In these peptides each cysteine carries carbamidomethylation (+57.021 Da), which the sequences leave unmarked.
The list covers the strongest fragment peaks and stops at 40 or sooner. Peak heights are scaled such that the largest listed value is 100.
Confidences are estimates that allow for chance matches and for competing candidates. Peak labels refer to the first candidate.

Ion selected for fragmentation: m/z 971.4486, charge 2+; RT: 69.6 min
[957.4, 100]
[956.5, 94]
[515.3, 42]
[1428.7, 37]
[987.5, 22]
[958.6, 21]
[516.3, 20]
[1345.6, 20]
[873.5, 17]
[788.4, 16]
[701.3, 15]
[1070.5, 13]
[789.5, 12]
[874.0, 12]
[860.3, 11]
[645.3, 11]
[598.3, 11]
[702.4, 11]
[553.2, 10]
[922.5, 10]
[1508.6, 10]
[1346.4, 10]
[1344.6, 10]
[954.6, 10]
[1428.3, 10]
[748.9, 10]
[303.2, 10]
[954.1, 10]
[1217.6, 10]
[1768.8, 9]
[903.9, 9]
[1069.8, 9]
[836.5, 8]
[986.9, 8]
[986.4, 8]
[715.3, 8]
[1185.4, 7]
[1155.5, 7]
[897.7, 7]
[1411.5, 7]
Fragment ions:
303.2 → y2
515.3 → y4
598.3 → b5
701.3 → y6
788.4 → y7
873.5 → b7
956.5 → y9
986.4 → b8
1069.8 → y10
1344.6 → y12
Candidate sequences:
1) SAIYYQM[Oxidation]LPASGEPDQR (high)
Mods: oxidation on M7
Elemental formula: C84H128N22O29S
Precursor error: -5.8 ppm
Matched intensity: 34%
Bond coverage: 7 of 16
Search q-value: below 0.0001
Protein's organism: Prymnesium parvum
Order not shown by the fragments: S1-Y5, Q6-M7, P9-A10, G12-E13, P14-D15, Q16-R17

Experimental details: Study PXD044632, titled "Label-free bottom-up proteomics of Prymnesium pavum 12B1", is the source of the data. This one is from Prymnesium parvum. Sample conditions: strain: 12B1; material: lyophilized cell pellet; extract: tryptic peptides (urea/SDS lysate). Proteolysis: trypsin. Spectra from Orbitrap Fusion, fragmentation method CID. Fragment tolerance: 0.5 m/z.